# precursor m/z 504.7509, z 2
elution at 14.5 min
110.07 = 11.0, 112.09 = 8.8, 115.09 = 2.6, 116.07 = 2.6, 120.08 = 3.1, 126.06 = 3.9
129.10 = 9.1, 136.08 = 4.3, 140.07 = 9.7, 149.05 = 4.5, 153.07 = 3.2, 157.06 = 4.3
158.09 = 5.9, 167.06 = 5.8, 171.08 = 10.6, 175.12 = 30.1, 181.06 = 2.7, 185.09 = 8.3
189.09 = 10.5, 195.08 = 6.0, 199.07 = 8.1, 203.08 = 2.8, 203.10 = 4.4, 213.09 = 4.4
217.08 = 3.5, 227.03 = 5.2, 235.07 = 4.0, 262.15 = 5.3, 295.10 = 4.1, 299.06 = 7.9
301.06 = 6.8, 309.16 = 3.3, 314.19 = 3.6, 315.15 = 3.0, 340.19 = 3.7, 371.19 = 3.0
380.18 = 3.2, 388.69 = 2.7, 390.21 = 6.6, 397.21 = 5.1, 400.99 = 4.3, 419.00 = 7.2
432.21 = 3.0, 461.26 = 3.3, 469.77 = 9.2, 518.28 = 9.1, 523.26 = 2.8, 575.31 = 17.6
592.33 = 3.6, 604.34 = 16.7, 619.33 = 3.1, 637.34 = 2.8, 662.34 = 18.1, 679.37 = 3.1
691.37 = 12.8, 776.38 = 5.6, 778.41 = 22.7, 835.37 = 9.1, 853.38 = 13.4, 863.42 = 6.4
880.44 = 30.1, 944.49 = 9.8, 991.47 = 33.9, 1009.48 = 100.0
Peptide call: ETSSTLQSR
Confidence: secure, 99%
Modified residues: none; Theoretical neutral mass: 1007.4884 Da; Explained intensity: 20%; Bond coverage: 6 of 8; From protein: CDK5 regulatory subunit-associated protein 2 (CDK5RAP2, Q96SN8); Location: 1610-1618; Taxon: Homo sapiens; Observed mass: 1007.487 Da; Order taken from the database: E1-T2, T5-L6
Peak annotations:
y1	175.12
y2	262.15
y3	390.21
y5	604.34
y6	691.37
y7	778.41
y1-NH3	158.09
b2-H2O	213.09
a2	203.10
R-NH3 immonium	112.09

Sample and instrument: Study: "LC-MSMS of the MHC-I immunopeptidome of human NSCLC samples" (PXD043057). Sample origin: Homo sapiens. Experimental condition: material: lung tumor tissue; clinical group: non-small cell lung carcinoma; extract: MHC class I immunoprecipitation (W6/32), eluted peptides. No enzymatic digestion preceded the measurement of these peptides. Acquisition instrument: orbitrap.